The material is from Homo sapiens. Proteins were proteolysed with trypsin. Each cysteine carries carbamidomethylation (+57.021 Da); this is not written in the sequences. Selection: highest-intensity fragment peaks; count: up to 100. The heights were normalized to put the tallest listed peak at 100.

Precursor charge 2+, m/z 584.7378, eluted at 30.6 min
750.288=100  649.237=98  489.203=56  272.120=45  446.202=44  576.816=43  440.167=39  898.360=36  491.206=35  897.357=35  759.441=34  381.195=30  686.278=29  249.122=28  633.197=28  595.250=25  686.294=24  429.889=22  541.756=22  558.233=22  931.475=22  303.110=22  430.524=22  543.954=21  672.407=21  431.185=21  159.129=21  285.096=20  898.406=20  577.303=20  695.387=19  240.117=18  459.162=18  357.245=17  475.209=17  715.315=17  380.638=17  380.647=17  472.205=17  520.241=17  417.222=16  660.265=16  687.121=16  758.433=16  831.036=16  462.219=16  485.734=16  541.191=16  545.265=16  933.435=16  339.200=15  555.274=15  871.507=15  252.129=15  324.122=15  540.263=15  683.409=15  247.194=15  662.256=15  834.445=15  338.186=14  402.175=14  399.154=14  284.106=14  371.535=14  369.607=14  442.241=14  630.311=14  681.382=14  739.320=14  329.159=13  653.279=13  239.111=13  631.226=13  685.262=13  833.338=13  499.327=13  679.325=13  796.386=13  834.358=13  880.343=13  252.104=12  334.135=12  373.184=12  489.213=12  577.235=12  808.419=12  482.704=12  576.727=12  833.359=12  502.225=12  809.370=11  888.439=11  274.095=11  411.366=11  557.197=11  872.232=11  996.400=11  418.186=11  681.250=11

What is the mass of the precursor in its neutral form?
The neutral mass is 1167.461 Da, from (m/z − 1.00728) × 2.

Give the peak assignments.
y6 (750.288); y5 (649.237); b3 (272.120); y7 iso1 (898.360); y7 (897.357); y2 (303.110); b5 (520.241); b6-H2O (662.256); y3 (402.175); y2-CH4SO (239.111); y5-H2O (631.226); y7-CH4SO iso1 (834.358); y4 (489.213); y7-CH4SO (833.359); b5-H2O (502.225)

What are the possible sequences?
GDVFTCSVM(+15.99)H (prob. 98%)